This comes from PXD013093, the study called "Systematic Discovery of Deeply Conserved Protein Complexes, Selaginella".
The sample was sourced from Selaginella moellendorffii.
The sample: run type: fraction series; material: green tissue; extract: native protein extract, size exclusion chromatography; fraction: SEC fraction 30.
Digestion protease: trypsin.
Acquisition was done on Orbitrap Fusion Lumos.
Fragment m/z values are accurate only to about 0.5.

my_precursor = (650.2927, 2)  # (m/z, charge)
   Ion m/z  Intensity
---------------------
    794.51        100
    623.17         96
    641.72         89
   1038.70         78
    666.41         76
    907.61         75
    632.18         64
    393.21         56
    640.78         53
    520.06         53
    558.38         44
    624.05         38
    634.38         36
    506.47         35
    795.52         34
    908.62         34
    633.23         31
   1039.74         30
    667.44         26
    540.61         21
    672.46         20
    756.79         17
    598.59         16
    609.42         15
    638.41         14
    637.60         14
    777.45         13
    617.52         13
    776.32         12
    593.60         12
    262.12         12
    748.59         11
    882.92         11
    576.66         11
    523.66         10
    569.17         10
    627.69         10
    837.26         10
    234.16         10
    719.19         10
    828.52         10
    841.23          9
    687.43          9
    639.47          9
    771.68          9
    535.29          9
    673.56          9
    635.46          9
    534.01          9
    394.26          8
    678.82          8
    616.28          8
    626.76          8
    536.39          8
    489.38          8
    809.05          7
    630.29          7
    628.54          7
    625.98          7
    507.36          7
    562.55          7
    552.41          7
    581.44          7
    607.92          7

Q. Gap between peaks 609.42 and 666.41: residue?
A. The residue mass of glycine (G) is 57.02, which matches the gap of 56.99.

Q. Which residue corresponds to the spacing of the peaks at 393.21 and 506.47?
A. The residue matching the gap of 113.26 is leucine or isoleucine (L/I), residue mass 113.08.

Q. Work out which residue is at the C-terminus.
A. It is arginine (R).

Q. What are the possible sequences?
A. NFMIQGGDFDR
How sure: confident

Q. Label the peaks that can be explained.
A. y7 (794.51), parent-H2O^2 (641.72), y9 (1038.70), y6 (666.41), y8 (907.61), b3 (393.21), y9^2 (520.06), b5 (634.38), b4 (506.47), y7+i (795.52), y8+i (908.62), y9+i (1039.74), y6+i (667.44), y5 (609.42), y7-NH3 (777.45), b5-NH3 (617.52), y10^2 (593.60), b2 (262.12), b7 (748.59), a2 (234.16), y4-NH3 (535.29), b5+i (635.46), b3+i (394.26), b4-NH3 (489.38), b4+i (507.36), y4 (552.41)

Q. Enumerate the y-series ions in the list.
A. y4, y5, y6, y7, y8, y9 and y10.

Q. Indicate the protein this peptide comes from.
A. Peptidyl-prolyl cis-trans isomerase (SELMODRAFT_229229, D8SU63), residues 123 to 133; number of other genes with the same peptide: 1.